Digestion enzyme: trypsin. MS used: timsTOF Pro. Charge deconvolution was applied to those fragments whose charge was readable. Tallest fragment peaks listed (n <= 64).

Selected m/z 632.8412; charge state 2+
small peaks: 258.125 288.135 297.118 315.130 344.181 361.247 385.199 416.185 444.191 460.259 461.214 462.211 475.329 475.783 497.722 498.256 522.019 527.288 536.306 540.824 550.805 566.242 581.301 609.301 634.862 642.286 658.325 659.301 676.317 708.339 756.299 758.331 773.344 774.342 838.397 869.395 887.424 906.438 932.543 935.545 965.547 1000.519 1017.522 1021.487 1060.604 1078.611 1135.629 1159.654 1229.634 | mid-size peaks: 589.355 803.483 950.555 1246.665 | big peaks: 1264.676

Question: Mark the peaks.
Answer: y3 +ITK at 361.247 | y5 +DI at 589.355 | y6 +K(hib) at 803.483 | y7 +F at 950.555 | y7++ at 475.783 | y8 +Q at 1078.611 | y9 +G at 1135.629 | b3 +EGQ at 315.130 | b5 +FK(hib) at 676.317 | b8 +DII at 1017.522 | y7-H2O at 932.543 | y8-H2O at 1060.604 | b3-H2O at 297.118 | b4-H2O at 444.191 | b5-H2O at 658.325 | b5-NH3 at 659.301 | b6-H2O at 773.344 | b6-NH3 at 774.342 | b7-NH3 at 887.424 | precursor at 1264.676

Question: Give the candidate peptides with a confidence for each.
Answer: EGQFK(hib)DIITK (90%)

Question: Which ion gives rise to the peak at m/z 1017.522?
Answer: m/z 1017.522 is assigned as b8, that is, the first 8 residues (EGQFKDII), charge 1+.

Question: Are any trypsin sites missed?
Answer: Zero missed sites.